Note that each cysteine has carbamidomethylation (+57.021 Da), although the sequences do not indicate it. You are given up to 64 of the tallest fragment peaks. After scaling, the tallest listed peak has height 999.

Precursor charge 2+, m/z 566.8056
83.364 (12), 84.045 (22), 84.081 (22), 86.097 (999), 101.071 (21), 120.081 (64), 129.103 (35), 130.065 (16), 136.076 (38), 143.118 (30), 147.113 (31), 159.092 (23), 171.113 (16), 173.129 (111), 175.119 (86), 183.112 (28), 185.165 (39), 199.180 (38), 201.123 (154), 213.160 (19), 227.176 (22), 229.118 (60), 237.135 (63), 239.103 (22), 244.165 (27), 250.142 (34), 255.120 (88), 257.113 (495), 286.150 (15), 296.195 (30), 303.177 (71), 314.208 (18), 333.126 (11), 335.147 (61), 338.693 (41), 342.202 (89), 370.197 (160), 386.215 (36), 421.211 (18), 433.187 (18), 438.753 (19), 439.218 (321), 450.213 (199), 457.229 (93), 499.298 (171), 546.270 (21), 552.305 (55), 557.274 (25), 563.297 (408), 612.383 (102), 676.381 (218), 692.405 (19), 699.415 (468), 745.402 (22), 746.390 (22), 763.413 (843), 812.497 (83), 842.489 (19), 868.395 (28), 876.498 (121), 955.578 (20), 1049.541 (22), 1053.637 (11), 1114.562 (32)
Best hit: (+27.99)-EVISILM(+15.99)QR
Probability correct: 90%
Mods: formylation on the N-terminus and oxidation on M7
Chemical formula: C48H85N13O16S
Calculated mass: 1131.5958 Da
Error: +0.8 ppm
Cleavages seen: 7 of 8
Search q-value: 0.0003
Precursor neutral mass: 1131.597 Da
Order not fixed by the main ion series: E1-V2
Explained peaks: y1 (175.119), y2 (303.177), y3 (450.213), y4 (563.297), y5 (676.381), y5 2+ (338.693), y6 (763.413), y7 (876.498), y7 2+ (438.753), b2 (257.113), b3 (370.197), b4 (457.229), y2-NH3 (286.150), y3-CH4SO (386.215), y3-NH3 (433.187), y4-CH4SO (499.298), y4-NH3 (546.270), y5-CH4SO (612.383), y6-CH4SO (699.415), y6-H2O (745.402), y6-NH3 (746.390), y7-CH4SO (812.497), b2-H2O (239.103), b4-H2O (439.218), b5-H2O (552.305), a2 (229.118), a3 (342.202), IS-CO internal (173.129), IS-H2O internal (183.112), VI-CO internal (185.165), IL-CO internal (199.180), IS internal (201.123), VI internal (213.160), IL internal (227.176), ISI-H2O internal (296.195), ISI internal (314.208), imm E-H2O (84.045), imm L/I (86.097), imm Q (101.071)

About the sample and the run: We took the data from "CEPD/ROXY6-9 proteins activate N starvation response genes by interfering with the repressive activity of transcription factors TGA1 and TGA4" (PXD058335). Source species: Arabidopsis thaliana. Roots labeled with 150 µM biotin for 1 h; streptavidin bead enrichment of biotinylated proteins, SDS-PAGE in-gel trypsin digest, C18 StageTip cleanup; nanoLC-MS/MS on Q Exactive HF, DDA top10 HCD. Sample conditions: strain: Col-0; material: root; treatment: biotin 150 µM, 1 h; extract: streptavidin pull-down of biotinylated proteins. Proteins were subjected to digestion with trypsin. Measured on Q Exactive HF. Peaks come from MaxQuant's processed lists, in which most multiply charged fragments are given as 1+.